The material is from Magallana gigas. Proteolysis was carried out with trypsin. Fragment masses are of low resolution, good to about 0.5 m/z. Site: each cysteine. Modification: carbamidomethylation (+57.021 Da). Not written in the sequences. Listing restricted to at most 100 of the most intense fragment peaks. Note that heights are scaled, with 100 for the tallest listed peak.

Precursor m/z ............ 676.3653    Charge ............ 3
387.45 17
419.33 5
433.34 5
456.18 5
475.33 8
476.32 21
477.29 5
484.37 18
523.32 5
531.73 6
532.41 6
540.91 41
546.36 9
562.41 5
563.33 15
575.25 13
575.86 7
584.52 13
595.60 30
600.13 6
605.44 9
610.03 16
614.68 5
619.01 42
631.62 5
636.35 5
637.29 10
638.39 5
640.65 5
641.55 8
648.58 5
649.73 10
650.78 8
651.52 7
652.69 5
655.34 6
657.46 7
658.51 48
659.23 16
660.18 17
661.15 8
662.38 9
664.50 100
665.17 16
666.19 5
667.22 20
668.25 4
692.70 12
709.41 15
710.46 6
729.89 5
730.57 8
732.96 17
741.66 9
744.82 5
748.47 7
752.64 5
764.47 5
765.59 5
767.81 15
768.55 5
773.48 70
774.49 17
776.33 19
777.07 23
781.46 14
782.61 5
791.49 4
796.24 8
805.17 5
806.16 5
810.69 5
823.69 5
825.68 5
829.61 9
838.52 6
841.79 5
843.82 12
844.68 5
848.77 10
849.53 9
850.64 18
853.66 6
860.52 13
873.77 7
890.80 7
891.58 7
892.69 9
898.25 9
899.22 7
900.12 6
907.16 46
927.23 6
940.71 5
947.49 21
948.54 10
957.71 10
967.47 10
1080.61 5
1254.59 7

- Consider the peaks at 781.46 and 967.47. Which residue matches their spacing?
  The peaks are 186.01 apart, matching tryptophan (W) with residue mass 186.08.

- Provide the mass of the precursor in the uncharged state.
  Using (m/z − 1.00728) × 3, the mass is 2026.074 Da.

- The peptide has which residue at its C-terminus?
  Arginine, R.

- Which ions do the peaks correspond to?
  419.33 y3 +PFR
476.32 y4 +G
563.33 y5 +S
773.48 y7 +PI
387.45 y7++
860.52 y8 +S
947.49 y9 +S
781.46 b7
967.47 b8 +W
1080.61 b9 +L
540.91 b9++
584.52 b10++ +S
1254.59 b11 +S
732.96 b13++ +PI
776.33 b14++ +S
892.69 y16-H2O++
523.32 b5-NH3
764.47 b7-NH3
619.01 b11-H2O++
477.29 y4 isotope
774.49 y7 isotope
782.61 b7 isotope
948.54 y9 isotope

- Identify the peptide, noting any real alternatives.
  QPSNLQIWLSSPISGPFR
Est. probability: 0.90
Also possible: nothing close

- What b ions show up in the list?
  b7, b8, b9, b10, b11, b13 and b14.

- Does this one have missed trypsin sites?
  Count: 0.